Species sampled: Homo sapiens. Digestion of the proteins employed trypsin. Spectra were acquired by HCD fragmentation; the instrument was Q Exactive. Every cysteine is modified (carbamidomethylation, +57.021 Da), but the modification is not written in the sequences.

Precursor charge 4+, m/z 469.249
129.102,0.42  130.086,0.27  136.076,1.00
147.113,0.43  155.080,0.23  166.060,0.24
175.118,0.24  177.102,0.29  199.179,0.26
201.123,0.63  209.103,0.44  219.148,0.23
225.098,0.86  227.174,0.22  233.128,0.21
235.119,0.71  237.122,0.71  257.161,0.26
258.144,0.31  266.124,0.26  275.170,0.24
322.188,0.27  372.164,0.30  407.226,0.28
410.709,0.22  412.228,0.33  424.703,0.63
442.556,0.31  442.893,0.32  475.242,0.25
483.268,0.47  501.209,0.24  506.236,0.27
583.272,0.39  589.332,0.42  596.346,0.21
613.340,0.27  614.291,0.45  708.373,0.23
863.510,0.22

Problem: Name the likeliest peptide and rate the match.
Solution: {"SHFELPHYPGLLAHQK": 0.99}

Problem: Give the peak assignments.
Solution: 147.113 y1 +K | 275.170 y2 +Q | 412.228 y3 +H | 483.268 y4 +A | 596.346 y5 +L | 863.510 y8 +PGL | 225.098 b2 +SH | 372.164 b3 +F | 501.209 b4 +E | 614.291 b5 +L | 424.703 b7²⁺ +PH | 506.236 b8²⁺ +Y | 583.272 b10²⁺ +PG | 129.102 y1-H2O | 130.086 y1-NH3 | 257.161 y2-H2O | 258.144 y2-NH3 | 155.080 internal-PG | 199.179 internal-LL-CO | 209.103 internal-AH | 227.174 internal-LL | 235.119 internal-PH | 266.124 internal-HQ | 322.188 internal-LAH | 136.076 immonium Y

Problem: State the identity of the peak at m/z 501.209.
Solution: m/z 501.209 is b4: the first 4 residues (SHFE), charge 1+.

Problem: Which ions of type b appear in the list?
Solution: b2, b3, b4, b5, b7, b8 and b10.